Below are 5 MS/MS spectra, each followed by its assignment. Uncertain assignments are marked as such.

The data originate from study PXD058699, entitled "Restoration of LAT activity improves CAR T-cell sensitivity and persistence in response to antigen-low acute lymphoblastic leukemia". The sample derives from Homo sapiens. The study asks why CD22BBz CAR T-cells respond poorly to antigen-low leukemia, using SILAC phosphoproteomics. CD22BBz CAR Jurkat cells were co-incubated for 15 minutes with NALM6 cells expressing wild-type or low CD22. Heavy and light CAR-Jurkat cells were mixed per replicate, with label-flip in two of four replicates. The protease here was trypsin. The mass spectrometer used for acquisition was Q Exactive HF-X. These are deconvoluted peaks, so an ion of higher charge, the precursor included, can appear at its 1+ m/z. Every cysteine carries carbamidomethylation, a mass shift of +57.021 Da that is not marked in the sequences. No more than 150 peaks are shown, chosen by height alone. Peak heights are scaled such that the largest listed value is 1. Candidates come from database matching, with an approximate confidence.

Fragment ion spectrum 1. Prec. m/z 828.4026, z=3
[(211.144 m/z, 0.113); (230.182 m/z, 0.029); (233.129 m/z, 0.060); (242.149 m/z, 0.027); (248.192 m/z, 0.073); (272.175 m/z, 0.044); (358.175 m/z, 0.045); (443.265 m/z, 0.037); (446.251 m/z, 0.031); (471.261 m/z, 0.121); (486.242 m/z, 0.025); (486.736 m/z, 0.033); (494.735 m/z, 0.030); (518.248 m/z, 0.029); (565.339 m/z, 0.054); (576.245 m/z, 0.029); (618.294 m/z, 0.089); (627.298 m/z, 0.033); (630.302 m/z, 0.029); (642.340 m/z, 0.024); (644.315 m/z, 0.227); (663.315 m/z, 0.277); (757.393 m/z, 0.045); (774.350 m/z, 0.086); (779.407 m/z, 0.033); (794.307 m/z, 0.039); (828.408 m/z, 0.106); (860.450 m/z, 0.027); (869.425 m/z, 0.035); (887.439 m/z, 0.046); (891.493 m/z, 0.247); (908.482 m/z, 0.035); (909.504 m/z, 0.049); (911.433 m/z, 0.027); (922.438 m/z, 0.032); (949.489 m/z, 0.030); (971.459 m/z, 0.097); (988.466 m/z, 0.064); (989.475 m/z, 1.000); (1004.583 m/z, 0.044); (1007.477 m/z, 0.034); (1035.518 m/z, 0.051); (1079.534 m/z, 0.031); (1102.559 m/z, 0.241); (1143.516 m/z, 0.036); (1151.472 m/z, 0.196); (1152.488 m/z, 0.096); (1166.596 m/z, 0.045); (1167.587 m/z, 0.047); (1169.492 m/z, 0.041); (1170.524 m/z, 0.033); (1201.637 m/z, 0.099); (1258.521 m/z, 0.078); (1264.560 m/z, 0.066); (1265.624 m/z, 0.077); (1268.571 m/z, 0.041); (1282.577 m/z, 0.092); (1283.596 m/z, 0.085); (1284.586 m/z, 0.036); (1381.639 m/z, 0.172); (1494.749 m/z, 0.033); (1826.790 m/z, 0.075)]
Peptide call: LPPYPYSS(+79.97)PSLVLPTQPHT(+79.97)PK(+4.03) (prob. 65%); alternatively LPPYPYS(+79.97)SPSLVLPTQPHT(+79.97)PK(+4.03) (prob. 15%); alternatively LPPYPY(+79.97)SSPSLVLPTQPHT(+79.97)PK(+4.03) (prob. 5%); alternatively something else (prob. 15%)
Same sequence; the site is what is uncertain.
Protein's organism: Homo sapiens
Fragment ions (best match):
b2 211.14
y2-H2O 230.18
y2 248.19
internal PPY 358.18
a4 443.27
y8-H3PO4++ 446.25
b4 471.26
y8-H2O++ 486.24
y5-H3PO4 565.34
internal PPYPY 618.29
y5 663.32
y6-NH3 774.35
prec+++ 828.41
b8-H3PO4 887.44
y8-H3PO4 891.49
y8-H2O 971.46
y8 989.48
y9-H3PO4 1004.58
y9 1102.56
b10-H2O 1151.47
b10 1169.49
y10 1201.64
b11-H2O 1264.56
b11 1282.58
b12 1381.64

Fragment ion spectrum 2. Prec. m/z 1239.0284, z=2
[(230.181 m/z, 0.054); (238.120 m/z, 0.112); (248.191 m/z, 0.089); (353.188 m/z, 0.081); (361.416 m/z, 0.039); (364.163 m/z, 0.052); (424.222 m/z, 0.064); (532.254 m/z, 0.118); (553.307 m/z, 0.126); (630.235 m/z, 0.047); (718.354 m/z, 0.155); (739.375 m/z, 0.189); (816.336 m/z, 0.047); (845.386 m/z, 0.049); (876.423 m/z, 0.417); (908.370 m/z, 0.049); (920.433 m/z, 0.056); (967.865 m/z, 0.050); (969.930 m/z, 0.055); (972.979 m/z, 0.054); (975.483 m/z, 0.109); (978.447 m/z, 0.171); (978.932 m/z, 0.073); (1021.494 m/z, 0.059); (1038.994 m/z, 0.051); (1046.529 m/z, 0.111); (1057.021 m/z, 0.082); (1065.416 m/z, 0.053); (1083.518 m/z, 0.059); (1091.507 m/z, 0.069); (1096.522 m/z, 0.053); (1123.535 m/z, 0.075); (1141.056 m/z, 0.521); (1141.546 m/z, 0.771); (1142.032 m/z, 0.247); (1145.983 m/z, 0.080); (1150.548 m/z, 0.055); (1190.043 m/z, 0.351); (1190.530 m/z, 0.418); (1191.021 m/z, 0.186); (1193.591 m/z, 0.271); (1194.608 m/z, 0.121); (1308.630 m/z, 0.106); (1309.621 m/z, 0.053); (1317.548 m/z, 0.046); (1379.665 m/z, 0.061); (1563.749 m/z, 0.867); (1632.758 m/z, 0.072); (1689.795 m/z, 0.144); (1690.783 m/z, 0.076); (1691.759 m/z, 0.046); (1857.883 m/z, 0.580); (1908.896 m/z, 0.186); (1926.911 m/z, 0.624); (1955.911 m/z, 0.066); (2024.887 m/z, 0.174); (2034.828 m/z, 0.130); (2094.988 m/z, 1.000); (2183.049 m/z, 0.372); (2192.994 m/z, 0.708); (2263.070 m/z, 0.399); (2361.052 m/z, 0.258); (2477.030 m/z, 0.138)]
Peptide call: VSPAS(+79.97)PAGS(+79.97)PSADFAVHGESLGDR(+6.02) (prob. 90%); alternatively VS(+79.97)PASPAGS(+79.97)PSADFAVHGESLGDR(+6.02) (prob. 10%)
Same sequence; the site is what is uncertain.
Mods: phosphorylation on S5, phosphorylation on S9 and a heavy SILAC label on R24 | Monoisotopic mass: 2476.0404 Da | Precursor error: +0.7 ppm | Protein's organism: Homo sapiens
Fragment ions (best match):
y3 353.19
b5-H3PO4 424.22
y5 553.31
y7 739.38
b9-H3PO4 816.34
y17-H3PO4++ 845.39
y8 876.42
y19-NH3++ 969.93
y9 975.48
y19++ 978.45
y10 1046.53
y22++ 1145.98
prec-H3PO4++ 1190.04
y11 1193.59
y12 1308.63
y13 1379.67
y15 1563.75
y16-H3PO4 1632.76
y17-H3PO4 1689.80
y19-H3PO4 1857.88
y20-H3PO4 2024.89
y22-H3PO4 2192.99

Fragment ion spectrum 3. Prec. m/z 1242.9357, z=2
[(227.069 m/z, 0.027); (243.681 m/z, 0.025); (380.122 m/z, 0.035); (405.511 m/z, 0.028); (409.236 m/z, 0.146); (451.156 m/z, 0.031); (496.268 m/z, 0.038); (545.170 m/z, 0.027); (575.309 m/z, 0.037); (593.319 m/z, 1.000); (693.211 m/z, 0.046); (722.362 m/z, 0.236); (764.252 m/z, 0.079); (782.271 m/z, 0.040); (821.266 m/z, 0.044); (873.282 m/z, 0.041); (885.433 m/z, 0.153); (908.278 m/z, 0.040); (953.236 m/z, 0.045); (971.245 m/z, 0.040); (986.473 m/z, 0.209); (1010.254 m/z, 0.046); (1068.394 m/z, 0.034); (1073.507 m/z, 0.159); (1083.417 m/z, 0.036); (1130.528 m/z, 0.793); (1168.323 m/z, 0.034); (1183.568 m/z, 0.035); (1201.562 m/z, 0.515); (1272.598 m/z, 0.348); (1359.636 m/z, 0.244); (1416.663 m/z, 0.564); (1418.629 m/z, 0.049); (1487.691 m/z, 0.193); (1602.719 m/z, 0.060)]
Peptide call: EDS(+79.97)CS(+79.97)GSDAGSAAGSTYEPSPMR(+6.02) (prob. 60%); alternatively EDS(+79.97)CSGS(+79.97)DAGSAAGSTYEPSPMR(+6.02) (prob. 25%); alternatively EDSCS(+79.97)GS(+79.97)DAGSAAGSTYEPSPMR(+6.02) (prob. 15%)
Same sequence; the site is what is uncertain.
Protein's organism: Homo sapiens
Fragment ions (best match):
b2-H2O 227.07
y3 409.24
y4 496.27
y5-H2O 575.31
y5 593.32
y6 722.36
y7 885.43
b9-H3PO4 971.25
y8 986.47
y9 1073.51
y10 1130.53
y11-H2O 1183.57
y11 1201.56
y12 1272.60
y13 1359.64
y14 1416.66
y15 1487.69
y16 1602.72

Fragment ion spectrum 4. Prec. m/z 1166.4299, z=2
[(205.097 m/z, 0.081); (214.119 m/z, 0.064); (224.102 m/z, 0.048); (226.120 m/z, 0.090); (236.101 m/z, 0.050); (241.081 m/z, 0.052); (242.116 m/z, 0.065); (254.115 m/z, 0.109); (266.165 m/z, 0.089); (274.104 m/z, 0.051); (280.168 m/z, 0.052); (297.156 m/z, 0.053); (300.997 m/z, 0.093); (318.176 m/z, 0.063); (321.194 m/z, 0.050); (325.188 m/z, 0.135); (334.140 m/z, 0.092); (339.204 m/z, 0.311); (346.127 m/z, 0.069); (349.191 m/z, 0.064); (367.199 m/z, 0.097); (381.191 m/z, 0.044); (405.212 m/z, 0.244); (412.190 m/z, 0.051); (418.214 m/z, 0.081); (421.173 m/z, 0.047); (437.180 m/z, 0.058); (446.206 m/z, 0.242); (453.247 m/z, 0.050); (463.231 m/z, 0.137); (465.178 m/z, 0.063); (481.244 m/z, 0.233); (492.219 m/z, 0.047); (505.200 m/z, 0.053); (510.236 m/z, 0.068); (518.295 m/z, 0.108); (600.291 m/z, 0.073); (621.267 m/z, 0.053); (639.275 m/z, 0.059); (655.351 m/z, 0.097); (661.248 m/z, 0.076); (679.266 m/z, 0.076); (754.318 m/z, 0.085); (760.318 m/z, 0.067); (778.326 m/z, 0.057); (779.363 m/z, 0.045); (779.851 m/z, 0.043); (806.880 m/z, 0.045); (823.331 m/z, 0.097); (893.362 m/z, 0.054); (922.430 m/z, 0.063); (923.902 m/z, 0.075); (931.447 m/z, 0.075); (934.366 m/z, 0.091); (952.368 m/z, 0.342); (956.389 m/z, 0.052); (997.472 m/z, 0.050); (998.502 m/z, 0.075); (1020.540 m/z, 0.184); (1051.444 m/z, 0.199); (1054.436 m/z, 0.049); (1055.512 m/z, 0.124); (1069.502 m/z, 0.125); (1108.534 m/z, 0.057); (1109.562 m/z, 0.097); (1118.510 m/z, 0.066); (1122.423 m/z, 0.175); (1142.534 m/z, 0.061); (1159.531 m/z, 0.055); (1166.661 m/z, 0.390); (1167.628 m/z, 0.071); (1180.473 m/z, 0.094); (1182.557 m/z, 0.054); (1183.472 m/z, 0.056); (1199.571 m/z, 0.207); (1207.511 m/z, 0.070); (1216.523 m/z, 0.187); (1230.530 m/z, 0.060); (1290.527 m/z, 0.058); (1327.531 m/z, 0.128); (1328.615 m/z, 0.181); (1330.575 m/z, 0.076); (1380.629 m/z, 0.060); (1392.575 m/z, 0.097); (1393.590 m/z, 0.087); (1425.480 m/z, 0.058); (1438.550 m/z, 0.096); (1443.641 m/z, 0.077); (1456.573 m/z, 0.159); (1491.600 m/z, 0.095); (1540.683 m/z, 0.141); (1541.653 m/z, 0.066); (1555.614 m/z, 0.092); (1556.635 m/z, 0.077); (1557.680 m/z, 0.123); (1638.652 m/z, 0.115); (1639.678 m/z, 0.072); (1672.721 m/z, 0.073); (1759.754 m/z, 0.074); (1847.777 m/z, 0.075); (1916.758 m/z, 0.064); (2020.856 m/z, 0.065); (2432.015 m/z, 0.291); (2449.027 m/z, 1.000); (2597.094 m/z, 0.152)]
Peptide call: FGESEEVEM(+15.99)EVES(+79.97)DEEDDK(+4.03) (prob. 99%)
Mods: oxidation on M9, phosphorylation on S13 and a SILAC label on K19 | Monoisotopic mass: 2330.8447 Da | Precursor error: +0.2 ppm | Protein's organism: Homo sapiens
Fragment ions:
b2 205.10
y2 266.17
internal GES 274.10
b3 334.14
internal ESE 346.13
y3 381.19
b4 421.17
y4-H2O 492.22
internal EVEM(+15.99) 505.20
y4 510.24
y5-H2O 621.27
y5 639.28
b6-H2O 661.25
b6 679.27
b7-H2O 760.32
b7 778.33
y7-H3PO4 823.33
y8-H3PO4 952.37
y9-H3PO4 1051.44
y10-H3PO4 1180.47
y11-H3PO4 1327.53
y11 1425.48
y12-H3PO4 1456.57
y13-H3PO4 1555.61

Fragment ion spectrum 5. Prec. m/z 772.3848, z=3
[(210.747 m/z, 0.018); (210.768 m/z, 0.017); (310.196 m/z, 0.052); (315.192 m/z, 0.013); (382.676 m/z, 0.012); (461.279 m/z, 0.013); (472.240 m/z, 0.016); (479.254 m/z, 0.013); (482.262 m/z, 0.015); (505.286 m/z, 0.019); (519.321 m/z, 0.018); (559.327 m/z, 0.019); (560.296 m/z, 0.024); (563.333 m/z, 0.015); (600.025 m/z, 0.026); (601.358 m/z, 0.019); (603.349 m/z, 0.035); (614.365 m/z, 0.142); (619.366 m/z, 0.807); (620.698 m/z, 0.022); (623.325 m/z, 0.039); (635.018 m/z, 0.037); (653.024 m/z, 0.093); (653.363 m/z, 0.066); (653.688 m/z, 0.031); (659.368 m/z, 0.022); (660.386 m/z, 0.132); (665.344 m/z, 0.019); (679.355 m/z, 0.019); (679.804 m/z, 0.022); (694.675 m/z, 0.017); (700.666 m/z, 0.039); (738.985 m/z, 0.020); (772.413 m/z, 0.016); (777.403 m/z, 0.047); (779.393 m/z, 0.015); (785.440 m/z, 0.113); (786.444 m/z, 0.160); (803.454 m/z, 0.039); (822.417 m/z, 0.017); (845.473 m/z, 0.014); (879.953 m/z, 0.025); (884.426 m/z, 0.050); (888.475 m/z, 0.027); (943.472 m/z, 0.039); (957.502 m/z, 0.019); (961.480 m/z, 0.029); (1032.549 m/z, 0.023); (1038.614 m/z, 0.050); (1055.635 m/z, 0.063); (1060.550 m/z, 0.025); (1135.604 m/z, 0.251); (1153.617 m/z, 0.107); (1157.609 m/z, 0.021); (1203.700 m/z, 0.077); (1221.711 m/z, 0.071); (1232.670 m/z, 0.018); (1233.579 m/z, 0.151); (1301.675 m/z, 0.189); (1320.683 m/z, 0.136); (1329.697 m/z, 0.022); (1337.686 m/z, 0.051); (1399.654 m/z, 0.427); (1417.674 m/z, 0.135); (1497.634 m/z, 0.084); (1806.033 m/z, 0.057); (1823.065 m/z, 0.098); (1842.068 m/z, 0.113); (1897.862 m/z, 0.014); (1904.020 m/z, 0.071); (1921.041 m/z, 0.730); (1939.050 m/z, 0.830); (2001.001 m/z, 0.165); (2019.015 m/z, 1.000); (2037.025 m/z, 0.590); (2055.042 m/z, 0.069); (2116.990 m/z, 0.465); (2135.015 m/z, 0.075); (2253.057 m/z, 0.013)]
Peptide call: YR(+6.02)PEAPGPSVSLS(+79.97)PMPPSEVK(+4.03) (prob. 85%); alternatively YR(+6.02)PEAPGPSVS(+79.97)LSPMPPSEVK(+4.03) (prob. 5%)
Same sequence; the site is what is uncertain.
Mods: a heavy SILAC label on R2, phosphorylation on S13 and a SILAC label on K21 | Monoisotopic mass: 2314.1314 Da | Precursor error: +0.5 ppm | Protein's organism: Homo sapiens
Fragment ions (best match):
b9-H2O++ 472.24
y9-H3PO4++ 479.25
y5 563.33
b5 623.33
y6 660.39
b13-H3PO4++ 665.34
b7 777.40
b15-H3PO4++ 779.39
y8 888.48
b9-H2O 943.47
y9-H3PO4 957.50
b9 961.48
a10 1032.55
b10 1060.55
y11-H3PO4 1157.61
b13-H3PO4 1329.70